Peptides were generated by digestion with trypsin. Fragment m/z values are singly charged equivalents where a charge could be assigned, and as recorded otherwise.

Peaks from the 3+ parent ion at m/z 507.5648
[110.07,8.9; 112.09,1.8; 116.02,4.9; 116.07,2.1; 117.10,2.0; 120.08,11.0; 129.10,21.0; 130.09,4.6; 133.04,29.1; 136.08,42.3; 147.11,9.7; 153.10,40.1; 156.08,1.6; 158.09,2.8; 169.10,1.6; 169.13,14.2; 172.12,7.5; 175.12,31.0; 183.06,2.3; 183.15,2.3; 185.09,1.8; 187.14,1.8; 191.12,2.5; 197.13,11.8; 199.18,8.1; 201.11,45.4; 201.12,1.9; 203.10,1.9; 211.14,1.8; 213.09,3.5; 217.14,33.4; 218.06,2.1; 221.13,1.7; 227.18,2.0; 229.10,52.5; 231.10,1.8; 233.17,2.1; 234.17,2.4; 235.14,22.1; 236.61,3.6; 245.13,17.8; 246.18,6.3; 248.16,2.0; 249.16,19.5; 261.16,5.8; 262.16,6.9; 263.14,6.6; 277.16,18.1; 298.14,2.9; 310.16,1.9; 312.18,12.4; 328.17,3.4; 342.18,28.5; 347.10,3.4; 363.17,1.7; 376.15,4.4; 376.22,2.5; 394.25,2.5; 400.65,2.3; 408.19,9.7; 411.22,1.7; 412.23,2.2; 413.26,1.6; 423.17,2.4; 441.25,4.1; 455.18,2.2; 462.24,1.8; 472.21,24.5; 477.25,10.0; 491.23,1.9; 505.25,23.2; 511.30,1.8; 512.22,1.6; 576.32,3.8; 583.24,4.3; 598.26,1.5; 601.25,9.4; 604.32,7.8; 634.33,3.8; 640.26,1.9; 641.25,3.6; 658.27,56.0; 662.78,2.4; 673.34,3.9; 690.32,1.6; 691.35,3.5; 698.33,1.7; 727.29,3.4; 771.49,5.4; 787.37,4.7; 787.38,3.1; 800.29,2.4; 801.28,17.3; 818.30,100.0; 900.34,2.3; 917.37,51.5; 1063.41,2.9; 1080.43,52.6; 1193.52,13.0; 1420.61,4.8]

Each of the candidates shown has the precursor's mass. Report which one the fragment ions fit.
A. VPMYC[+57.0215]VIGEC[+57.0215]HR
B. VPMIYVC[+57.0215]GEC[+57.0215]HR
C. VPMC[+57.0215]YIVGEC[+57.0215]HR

B, sequence VPMIYVC[+57.0215]GEC[+57.0215]HR. The counts of b and y ions that match are 11 for A, 15 for B and 10 for C.

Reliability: 0.99
Fragment assignments:
mz,ion
175.12,y1
312.18,y2
472.21,y3
236.61,y3²⁺
601.25,y4
658.27,y5
818.30,y6
917.37,y7
1080.43,y8
1193.52,y9
662.78,y10²⁺
197.13,b2
328.17,b3
441.25,b4
604.32,b5
158.09,y1-NH3
455.18,y3-NH3
583.24,y4-H2O
640.26,y5-H2O
641.25,y5-NH3
800.29,y6-H2O
801.28,y6-NH3
400.65,y6-H2O²⁺
900.34,y7-NH3
1063.41,y8-NH3
310.16,b3-H2O
169.13,a2
576.32,a5
201.11,int. PM-CO
217.14,int. MI-CO
218.06,int. C[+57.0215]G
229.10,int. PM
235.14,int. YV-CO
245.13,int. MI
249.16,int. IY-CO
263.14,int. YV
277.16,int. IY
342.18,int. PMI
347.10,int. C[+57.0215]GE
376.22,int. IYV
408.19,int. MIY
423.17,int. YVC[+57.0215]
505.25,int. PMIY
110.07,imm H
112.09,imm R-NH3
133.04,imm C(cam)
136.08,imm Y